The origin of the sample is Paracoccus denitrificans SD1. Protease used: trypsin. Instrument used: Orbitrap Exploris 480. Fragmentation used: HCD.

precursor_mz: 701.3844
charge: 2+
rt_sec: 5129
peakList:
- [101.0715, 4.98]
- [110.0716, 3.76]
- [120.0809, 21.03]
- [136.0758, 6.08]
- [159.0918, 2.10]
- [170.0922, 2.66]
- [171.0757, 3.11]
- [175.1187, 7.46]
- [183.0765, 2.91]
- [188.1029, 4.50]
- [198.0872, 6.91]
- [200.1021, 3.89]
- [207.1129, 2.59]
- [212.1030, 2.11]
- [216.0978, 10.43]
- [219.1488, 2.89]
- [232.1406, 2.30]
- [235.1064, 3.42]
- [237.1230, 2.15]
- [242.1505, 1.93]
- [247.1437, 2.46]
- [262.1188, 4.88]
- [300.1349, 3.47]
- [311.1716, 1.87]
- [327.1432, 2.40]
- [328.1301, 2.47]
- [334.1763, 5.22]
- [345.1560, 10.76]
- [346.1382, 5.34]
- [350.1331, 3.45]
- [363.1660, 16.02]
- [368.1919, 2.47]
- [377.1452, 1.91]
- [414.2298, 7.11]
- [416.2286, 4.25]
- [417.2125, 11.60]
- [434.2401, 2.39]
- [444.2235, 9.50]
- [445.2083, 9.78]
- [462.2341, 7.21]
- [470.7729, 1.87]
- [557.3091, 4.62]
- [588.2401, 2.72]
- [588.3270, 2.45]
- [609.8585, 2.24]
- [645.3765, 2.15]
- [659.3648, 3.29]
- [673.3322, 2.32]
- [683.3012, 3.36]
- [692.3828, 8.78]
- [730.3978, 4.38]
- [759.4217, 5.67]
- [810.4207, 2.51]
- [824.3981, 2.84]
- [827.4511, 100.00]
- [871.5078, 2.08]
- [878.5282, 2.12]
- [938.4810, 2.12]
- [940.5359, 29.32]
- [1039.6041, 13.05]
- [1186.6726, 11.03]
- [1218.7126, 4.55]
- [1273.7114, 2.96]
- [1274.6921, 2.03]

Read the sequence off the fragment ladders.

The precursor sits at m/z 701.3844 with charge 2+, so the neutral mass is 1400.754 Da.

y series read C-terminus first; origin at water plus a proton (19.018):
y1 175.1187: +156.1009 = R
y(n) 588.3270: +413.2083 = unidentified residues
y(n) 659.3648: +71.0378 = A
y(n) 730.3978: +71.0330 = A
y(n) 827.4511: +97.0533 = P
y(n) 940.5359: +113.0848 = L/I
y(n) 1039.6041: +99.0682 = V
y(n) 1186.6726: +147.0685 = F
y(n) 1273.7114: +87.0388 = S
Spacing between the final y ion and MH+: 128.05 = Q

b ladder, starting at 1.007 for a proton, read from the N-terminus:
b2 216.0978: +215.0905 = tentatively N + T, or Q + S, order unknown
b3 363.1660: +147.0682 = F
b4 462.2341: +99.0681 = V

Together the steps give QSFVLPAA(413.2083 Da)R, with each open stretch written as its mass. Leu and Ile weigh the same, so both are written L.

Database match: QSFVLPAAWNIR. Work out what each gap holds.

The gap of 413.2083 is WNI, calculated 413.206.
The whole peptide comes to 1400.756 Da, against 1400.754 measured.

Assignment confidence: very high, 99%
Peak annotations: 101.0715 is a1, 120.0809 is imm(F), 159.0918 is imm(W), 175.1187 is y1, 188.1029 is a2, 198.0872 is b2-H2O, 207.1129 is SF-CO internal, 216.0978 is b2, 219.1488 is FV-CO internal, 235.1064 is SF internal, 247.1437 is FV internal, 334.1763 is SFV internal, 345.1560 is b3-H2O, 346.1382 is b3-NH3, 363.1660 is b3, 414.2298 is y7^2, 434.2401 is a4, 444.2235 is b4-H2O, 445.2083 is b4-NH3, 462.2341 is b4, 470.7729 is y8^2, 557.3091 is b5-H2O, 588.3270 is y4, 659.3648 is y5, 692.3828 is p-H2O^2, 730.3978 is y6, 810.4207 is y7-NH3, 827.4511 is y7, 940.5359 is y8, 1039.6041 is y9, 1186.6726 is y10, 1273.7114 is y11